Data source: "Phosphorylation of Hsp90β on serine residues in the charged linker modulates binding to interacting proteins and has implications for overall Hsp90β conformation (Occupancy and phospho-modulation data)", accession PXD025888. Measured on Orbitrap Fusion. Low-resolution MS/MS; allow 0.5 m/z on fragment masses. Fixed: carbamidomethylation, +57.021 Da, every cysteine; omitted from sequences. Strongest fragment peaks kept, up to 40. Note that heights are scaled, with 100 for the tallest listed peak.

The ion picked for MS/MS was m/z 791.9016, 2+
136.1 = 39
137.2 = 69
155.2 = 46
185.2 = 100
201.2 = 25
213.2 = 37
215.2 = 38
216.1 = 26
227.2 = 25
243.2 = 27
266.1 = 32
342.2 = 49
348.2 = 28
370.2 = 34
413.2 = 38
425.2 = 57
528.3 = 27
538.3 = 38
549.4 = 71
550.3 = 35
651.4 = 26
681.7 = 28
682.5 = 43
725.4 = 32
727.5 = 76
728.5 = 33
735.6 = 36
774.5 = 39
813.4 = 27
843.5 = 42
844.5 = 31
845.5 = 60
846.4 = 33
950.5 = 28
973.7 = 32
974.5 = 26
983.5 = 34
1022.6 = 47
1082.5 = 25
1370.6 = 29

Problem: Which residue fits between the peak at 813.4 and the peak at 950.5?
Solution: It works out to 137.1, which fits histidine (H) (residue mass 137.1).

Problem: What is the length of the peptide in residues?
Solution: 14 residues in total.

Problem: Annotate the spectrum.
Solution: 137.2 y1-H2O, 155.2 y1, 185.2 a2, 213.2 b2, 370.2 y3, 735.6 y13^2, 813.4 y7, 950.5 y8, 1082.5 b10-H2O, 1370.6 y12

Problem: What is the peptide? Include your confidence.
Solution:
  LVGDFTHDQSISQK(+8.01) (near certain, 98%)

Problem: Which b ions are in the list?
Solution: b2.

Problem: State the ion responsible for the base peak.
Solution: Assignment for m/z 185.2: a2, i.e. the first 2 residues (LV), charge 1+, minus CO.

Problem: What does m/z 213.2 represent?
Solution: The peak at m/z 213.2 belongs to b2, i.e. the first 2 residues (LV), charge 1+.

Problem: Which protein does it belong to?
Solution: Nuclear pore complex protein Nup205 (NUP205, Q92621), residues 933 to 946.